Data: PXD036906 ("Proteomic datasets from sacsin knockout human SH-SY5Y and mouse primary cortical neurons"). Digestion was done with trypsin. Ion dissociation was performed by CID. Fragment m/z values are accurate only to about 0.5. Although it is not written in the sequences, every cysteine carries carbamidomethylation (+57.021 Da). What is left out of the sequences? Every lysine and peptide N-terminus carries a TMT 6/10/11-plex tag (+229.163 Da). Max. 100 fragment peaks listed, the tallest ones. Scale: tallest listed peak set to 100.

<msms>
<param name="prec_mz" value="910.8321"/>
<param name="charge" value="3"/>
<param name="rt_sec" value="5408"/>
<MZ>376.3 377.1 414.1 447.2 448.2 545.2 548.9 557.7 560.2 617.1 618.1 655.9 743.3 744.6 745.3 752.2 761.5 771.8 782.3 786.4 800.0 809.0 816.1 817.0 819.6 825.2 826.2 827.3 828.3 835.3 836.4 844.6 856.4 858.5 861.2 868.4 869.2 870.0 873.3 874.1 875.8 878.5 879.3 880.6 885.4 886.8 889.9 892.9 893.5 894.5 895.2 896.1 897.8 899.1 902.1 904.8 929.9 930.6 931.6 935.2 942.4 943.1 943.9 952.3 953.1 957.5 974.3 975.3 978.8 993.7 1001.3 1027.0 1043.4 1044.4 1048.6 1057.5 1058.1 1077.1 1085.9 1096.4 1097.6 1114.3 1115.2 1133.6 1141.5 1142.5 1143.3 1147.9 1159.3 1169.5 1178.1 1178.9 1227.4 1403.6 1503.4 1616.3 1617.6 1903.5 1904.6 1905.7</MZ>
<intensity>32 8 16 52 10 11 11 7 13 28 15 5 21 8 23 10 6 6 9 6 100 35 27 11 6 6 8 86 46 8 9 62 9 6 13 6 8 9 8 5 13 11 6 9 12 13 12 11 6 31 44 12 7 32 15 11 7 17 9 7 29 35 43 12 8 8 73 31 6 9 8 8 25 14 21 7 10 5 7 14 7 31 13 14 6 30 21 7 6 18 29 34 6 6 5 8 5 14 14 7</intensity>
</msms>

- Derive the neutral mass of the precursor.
  Taking the proton mass 1.00728 off the m/z and then multiplying by 3 gives 2729.474 Da.

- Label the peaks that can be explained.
  * 376.3 = y1
* 447.2 = y2
* 560.2 = y3
* 617.1 = y4
* 827.3 = y6
* 414.1 = y6++
* 942.4 = y7
* 1043.4 = y8
* 1114.3 = y9
* 557.7 = y9++
* 1227.4 = y10
* 993.7 = y18++
* 1143.3 = y21++
* 545.2 = b3
* 745.3 = b5
* 816.1 = b6
* 873.3 = b7
* 974.3 = b8
* 1503.4 = b13
* 752.2 = b13++
* 809.0 = b14++
* 844.6 = b15++
* 895.2 = b16++
* 952.3 = b17++
* 1001.3 = b18++
* 1057.5 = b19++
* 1085.9 = b20++
* 1142.5 = b21++
* 1096.4 = y9-H2O
* 870.0 = y15-H2O++
* 743.3 = b13-H2O++
* 800.0 = b14-H2O++
* 835.3 = b15-H2O++
* 1048.6 = b19-H2O++
* 1133.6 = b21-H2O++
* 904.8 = p-H2O+++
* 377.1 = y1 isotope
* 448.2 = y2 isotope
* 817.0 = b6 isotope
* 828.3 = y6 isotope
* 975.3 = b8 isotope
* 1044.4 = y8 isotope
* 1097.6 = y9-H2O isotope
* 1115.2 = y9 isotope

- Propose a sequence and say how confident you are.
  ESVSLAGTPSDETLATDPLGLAK, probability 0.99